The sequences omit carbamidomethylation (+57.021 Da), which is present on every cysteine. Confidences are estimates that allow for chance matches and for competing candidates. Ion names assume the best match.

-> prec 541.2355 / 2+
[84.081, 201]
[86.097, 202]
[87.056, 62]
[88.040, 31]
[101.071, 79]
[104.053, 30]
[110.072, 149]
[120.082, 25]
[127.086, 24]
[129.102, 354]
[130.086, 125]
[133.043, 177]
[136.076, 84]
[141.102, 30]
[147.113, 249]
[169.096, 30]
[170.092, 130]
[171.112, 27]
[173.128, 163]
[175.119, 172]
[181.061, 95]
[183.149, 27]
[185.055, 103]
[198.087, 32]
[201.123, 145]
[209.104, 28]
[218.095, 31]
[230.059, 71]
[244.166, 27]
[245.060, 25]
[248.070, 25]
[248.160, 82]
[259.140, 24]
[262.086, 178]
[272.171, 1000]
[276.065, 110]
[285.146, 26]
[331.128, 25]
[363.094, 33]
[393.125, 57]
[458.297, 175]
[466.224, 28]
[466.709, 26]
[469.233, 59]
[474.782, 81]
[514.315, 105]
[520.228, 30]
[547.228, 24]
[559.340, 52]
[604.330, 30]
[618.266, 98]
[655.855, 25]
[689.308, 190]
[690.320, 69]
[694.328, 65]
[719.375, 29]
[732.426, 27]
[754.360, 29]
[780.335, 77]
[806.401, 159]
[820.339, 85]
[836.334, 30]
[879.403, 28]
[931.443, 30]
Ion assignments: 84.08 imm(K-NH3); 86.10 imm(L/I); 88.04 imm(D); 129.10 y1-H2O; 130.09 y1-NH3; 133.04 a1; 147.11 y1; 248.07 a2; 248.16 y2; 276.07 b2; 363.09 b3; 458.30 y4; 559.34 y5; 719.38 y6; 806.40 y7
Interpretation: CDSCTPLTK (99%)
Mods: only the fixed ones
Formula: C42H72N12O17S2
Monoisotopic mass: 1080.4580 Da
Error: -1.4 ppm
Explained intensity: 33%
Bond coverage: 6 of 8
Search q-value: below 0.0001
Neutral mass: 1080.456 Da
Apparently also in the isolation window: NM(+15.99)MAACDPR (2+, m/z 541.21): 175.12 y1; 262.09 b2; 272.17 y2; 393.13 b3; 547.23 y4; 618.27 y5; 689.31 y6; 820.34 y7

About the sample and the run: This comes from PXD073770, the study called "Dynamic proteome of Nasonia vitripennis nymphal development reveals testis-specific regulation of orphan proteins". Source organism: Nasonia vitripennis. The digestion used trypsin. The measurements were made on Q Exactive HF.